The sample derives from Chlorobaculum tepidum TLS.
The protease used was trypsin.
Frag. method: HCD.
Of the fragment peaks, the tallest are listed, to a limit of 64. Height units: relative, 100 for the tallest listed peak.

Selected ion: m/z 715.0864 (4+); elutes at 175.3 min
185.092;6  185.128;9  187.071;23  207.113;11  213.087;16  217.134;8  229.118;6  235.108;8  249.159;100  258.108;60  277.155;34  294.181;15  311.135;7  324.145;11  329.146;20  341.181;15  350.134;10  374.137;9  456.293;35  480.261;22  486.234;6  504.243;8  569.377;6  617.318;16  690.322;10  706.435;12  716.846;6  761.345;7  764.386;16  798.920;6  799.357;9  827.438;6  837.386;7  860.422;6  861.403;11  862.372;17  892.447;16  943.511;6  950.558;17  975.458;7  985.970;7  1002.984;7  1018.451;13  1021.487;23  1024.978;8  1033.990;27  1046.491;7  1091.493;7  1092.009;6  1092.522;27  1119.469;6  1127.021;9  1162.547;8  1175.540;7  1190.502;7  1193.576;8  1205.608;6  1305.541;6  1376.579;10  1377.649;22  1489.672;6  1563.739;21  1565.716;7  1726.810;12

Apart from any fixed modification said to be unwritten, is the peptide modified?
No reportable modification.

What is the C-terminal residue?
Lysine (K)

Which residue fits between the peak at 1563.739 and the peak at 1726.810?
A residue mass of 163.063, that of tyrosine (Y), matches the observed gap of 163.071.

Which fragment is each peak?
y2 at 294.181, y3 at 480.261, y4 at 617.318, y5 at 764.386, y6 at 892.447, y7 at 1021.487, y8 at 1092.522, y9 at 1205.608, y11 at 1377.649, y12 at 1563.739, y13 at 1726.810, y16++ at 1033.990, y17++ at 1091.493, y18++ at 1127.021, y19++ at 1162.547, y21+++ at 837.386, b2 at 277.155, y16-H2O++ at 1024.978, a2 at 249.159, internal-DP-CO at 185.092, internal-LA at 185.128, internal-AD at 187.071, internal-YA-CO at 207.113, internal-DP at 213.087, internal-DL at 229.118, internal-YA at 235.108, internal-EQ at 258.108, internal-AEQ-H2O at 311.135, internal-HW at 324.145, internal-AEQ at 329.146, internal-PDK at 341.181, internal-YAD at 350.134, internal-PDKY at 504.243, internal-PDKYW at 690.322

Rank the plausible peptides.
* LYADAAADPDKYWGDLAEQFHWFK 99%

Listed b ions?
b2.

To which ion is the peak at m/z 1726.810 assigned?
The ion y13 gives the peak at m/z 1726.810; it corresponds to the last 13 residues (YWGDLAEQFHWFK), charge 1+.